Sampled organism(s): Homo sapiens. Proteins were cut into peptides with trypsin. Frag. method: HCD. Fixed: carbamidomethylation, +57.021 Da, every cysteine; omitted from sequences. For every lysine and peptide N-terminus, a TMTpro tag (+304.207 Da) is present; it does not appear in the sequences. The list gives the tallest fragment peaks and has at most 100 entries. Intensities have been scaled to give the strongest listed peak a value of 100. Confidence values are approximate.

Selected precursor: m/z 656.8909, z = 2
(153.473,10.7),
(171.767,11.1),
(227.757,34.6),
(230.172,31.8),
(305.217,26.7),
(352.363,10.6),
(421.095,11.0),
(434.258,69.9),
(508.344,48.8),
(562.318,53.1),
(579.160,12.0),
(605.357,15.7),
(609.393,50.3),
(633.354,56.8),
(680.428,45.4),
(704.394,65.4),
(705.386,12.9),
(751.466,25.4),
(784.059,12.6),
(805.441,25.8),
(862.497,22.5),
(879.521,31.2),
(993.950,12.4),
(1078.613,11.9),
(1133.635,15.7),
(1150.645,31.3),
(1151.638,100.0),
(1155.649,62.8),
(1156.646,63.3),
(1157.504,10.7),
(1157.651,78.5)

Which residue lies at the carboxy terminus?
Lysine [K].

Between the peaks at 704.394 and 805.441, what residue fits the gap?
They sit 101.047 apart, and that matches threonine (T) (residue mass 101.048).

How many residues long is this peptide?
Its length is 7 residues.

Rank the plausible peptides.
EQAATGK - almost certain

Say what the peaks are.
- y2+, 508.344
- y3+, 609.393
- y4+, 680.428
- y5+, 751.466
- y6+, 879.521
- b1+, 434.258
- b2+, 562.318
- b3+, 633.354
- b4+, 704.394
- b5+, 805.441
- y6-NH3+, 862.497
- a3+, 605.357
- intact tag, 305.217

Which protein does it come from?
Eukaryotic translation initiation factor 2A (EIF2A, Q9BY44), residues 552 to 558.